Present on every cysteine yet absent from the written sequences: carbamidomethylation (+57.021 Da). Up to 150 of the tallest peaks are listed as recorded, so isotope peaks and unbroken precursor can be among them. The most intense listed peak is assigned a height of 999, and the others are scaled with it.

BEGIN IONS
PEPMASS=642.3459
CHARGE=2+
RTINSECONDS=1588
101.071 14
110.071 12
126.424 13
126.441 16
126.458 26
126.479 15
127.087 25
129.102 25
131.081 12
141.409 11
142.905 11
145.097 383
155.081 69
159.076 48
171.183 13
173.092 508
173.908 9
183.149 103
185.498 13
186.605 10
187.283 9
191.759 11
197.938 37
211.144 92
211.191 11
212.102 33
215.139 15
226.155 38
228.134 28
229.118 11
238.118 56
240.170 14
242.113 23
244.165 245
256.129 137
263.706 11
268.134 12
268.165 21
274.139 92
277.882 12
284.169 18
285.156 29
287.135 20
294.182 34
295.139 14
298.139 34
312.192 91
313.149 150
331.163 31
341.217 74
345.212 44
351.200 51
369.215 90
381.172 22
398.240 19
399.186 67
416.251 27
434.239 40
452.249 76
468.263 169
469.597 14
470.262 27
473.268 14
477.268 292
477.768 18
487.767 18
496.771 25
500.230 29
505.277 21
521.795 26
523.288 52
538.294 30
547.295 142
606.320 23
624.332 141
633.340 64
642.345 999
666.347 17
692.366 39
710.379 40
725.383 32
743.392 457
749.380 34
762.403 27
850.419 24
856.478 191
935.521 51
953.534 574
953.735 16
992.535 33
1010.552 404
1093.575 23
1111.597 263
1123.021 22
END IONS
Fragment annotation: y2 = 244.165; y3 = 345.212; y4 = 416.251; y7 = 743.392; y8 = 856.478; y9 = 953.534; y9^2 = 477.268; y10 = 1010.552; y11 = 1111.597; b2 = 173.092; b3 = 274.139; b4 = 331.163; y1-H2O = 129.102; y2-H2O = 226.155; y4-H2O = 398.240; y7-H2O = 725.383; y9-H2O = 935.521; y9-H2O^2 = 468.263; y10-H2O = 992.535; y10-H2O^2 = 496.771; y11-H2O^2 = 547.295; b2-H2O = 155.081; b3-H2O = 256.129; b4-H2O = 313.149; b6-H2O = 523.288; b7-H2O = 624.332; a2 = 145.097; p-H2O^2 = 633.340; p^2 = 642.345; internal TG-CO = 131.081; internal TG = 159.076; internal PL-CO = 183.149; internal PL = 211.144; internal LT = 215.139; internal GPL = 268.165; internal PLT-H2O = 294.182; internal PEA = 298.139; internal PLT = 312.192; internal TGPL = 369.215; internal TPEA = 399.186; y9^2 iso1 = 477.768
Best match: TATGPLTPEATPK - 99%
Formula: C56H94N14O20
Precursor mass error: +0.3 ppm
Explained intensity: 84%
Backbone bonds with an ion: 8 of 12
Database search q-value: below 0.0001
Source protein: glucosamine-6-phosphate deaminase (SMACR_03835, A0A8S8ZHP8)
Protein's organism: Sordaria macrospora
Neutral mass: 1282.677 Da
Residues whose order the peaks leave open: T1-A2, T7-E9, P12-K13

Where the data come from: In terms of species, the sample is from Sordaria macrospora. The protease used was trypsin.